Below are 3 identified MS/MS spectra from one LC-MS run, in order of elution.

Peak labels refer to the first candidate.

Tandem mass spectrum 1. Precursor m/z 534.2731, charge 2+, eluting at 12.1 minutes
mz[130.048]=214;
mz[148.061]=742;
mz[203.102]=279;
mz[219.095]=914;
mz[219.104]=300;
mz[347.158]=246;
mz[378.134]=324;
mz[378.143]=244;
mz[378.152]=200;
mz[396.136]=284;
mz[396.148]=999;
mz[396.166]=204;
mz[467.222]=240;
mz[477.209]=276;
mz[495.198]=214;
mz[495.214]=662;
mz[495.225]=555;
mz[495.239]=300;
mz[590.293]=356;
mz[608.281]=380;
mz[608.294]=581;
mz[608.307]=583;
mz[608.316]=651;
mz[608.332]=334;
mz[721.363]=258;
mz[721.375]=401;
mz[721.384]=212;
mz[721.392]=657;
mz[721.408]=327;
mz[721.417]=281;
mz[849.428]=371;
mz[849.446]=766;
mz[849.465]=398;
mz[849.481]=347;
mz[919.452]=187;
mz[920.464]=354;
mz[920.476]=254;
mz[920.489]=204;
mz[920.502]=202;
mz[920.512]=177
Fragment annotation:
  148.06 y1
  219.10 y2
  347.16 y3
  396.15 b3
  495.23 b4
  608.31 b5
  721.38 b6
  849.45 b7
  920.49 b8
  130.05 y1-H2O
  378.14 b3-H2O
  477.21 b4-H2O
  590.29 b5-H2O
  467.22 a4
Candidates:
1. EEHVIIQAE (almost certain)

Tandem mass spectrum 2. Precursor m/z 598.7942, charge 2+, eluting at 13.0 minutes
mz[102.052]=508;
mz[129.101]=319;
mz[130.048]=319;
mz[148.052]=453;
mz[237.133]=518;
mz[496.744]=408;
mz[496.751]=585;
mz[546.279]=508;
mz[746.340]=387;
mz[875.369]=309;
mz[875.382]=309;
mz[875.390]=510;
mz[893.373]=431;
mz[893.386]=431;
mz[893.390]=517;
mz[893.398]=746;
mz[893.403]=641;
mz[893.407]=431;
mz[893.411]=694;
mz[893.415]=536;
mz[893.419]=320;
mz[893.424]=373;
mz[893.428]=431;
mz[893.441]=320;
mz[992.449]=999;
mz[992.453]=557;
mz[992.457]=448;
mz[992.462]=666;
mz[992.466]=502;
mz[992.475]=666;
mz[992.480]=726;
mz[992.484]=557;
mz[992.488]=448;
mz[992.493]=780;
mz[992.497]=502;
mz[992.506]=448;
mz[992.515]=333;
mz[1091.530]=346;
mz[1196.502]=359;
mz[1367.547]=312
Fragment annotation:
  893.40 b8
  992.47 b9
  496.74 b9²⁺
  1091.53 b10
  546.28 b10²⁺
  746.34 b7-H2O
  875.39 b8-H2O
  102.05 imm. E
Candidates:
1. KDQGSFTEVVS (highly likely)

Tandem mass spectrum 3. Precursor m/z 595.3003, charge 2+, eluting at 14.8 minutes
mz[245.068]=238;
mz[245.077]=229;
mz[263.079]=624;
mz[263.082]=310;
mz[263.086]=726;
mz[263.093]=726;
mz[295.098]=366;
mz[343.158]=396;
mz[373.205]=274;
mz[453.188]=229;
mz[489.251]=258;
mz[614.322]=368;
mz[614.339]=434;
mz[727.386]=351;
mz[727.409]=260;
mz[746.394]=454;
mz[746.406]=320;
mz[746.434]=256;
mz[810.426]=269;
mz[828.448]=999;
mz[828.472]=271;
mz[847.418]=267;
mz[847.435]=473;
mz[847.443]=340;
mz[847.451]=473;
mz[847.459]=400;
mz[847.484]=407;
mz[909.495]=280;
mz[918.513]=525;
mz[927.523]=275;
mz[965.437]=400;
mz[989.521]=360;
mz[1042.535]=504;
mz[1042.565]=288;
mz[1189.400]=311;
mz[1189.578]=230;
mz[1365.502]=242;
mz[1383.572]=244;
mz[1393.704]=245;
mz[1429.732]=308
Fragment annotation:
  263.09 y2
  746.39 y7
  989.52 y9
  614.32 b6
  727.41 b7
  828.45 b8
  927.52 b9
  1042.54 b10
  245.08 y2-H2O
  810.43 b8-H2O
  909.50 b9-H2O
Candidates:
1. AEDKGILTVDE (almost certain)

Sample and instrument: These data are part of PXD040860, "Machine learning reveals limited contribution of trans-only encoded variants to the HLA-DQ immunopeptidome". In terms of species, the sample is from Homo sapiens. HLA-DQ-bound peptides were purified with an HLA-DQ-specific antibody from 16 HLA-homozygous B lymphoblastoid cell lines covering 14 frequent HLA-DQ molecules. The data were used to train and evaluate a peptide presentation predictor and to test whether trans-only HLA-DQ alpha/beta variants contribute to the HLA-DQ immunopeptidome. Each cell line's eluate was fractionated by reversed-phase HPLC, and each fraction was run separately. Sample details: run type: fraction series; strain: IHW09031; material: HLA-homozygous B lymphoblastoid cells; medium: RPMI with 15% fetal bovine serum and sodium pyruvate; extract: HLA-DQ-bound peptides (SPVL3 antibody affinity eluate); fraction: RP-HPLC fraction 18. The samples were not digested with a protease. Which instrument? TripleTOF 5600.